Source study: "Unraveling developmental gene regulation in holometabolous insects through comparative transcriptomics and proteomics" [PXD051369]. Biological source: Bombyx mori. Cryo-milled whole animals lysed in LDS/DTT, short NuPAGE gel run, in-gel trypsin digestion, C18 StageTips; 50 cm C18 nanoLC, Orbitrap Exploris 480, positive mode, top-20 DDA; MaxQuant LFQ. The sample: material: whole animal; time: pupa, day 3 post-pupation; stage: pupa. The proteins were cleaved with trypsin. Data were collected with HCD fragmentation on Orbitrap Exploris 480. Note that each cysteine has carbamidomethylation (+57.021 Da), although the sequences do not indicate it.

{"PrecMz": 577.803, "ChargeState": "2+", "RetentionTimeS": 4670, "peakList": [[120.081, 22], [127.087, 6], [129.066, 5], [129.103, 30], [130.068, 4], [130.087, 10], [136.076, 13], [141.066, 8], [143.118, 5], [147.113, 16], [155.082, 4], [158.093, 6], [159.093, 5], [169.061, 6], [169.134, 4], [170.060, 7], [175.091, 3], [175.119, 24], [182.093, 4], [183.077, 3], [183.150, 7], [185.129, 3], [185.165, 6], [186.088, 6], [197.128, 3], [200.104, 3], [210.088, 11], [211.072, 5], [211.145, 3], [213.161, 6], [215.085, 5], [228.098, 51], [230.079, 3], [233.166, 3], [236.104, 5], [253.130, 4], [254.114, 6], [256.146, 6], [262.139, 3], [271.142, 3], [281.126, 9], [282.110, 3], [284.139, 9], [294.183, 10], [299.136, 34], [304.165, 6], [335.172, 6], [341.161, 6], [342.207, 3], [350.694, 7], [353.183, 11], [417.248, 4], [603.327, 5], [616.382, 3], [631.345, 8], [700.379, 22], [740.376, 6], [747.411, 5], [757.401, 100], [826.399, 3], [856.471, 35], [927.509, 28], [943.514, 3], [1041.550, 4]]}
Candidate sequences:
- [Acetyl]-ANAVGPWIER, probability 0.75
Matched peaks: y1+ = 175.119, y2+ = 304.165, y3+ = 417.248, y4+ = 603.327, y5+ = 700.379, y5++ = 350.694, y6+ = 757.401, y7+ = 856.471, y8+ = 927.509, y9+ = 1041.550, b2+ = 228.098, b3+ = 299.136, y1-NH3+ = 158.093, y6-NH3+ = 740.376, b2-H2O+ = 210.088, b2-NH3+ = 211.072, b3-H2O+ = 281.126, b3-NH3+ = 282.110, a2+ = 200.104, a3+ = 271.142, int GP-CO = 127.087, int GP = 155.082, int NA = 186.088, int PW-CO = 256.146, int PW = 284.139, int GPW = 341.161, immonium W = 159.093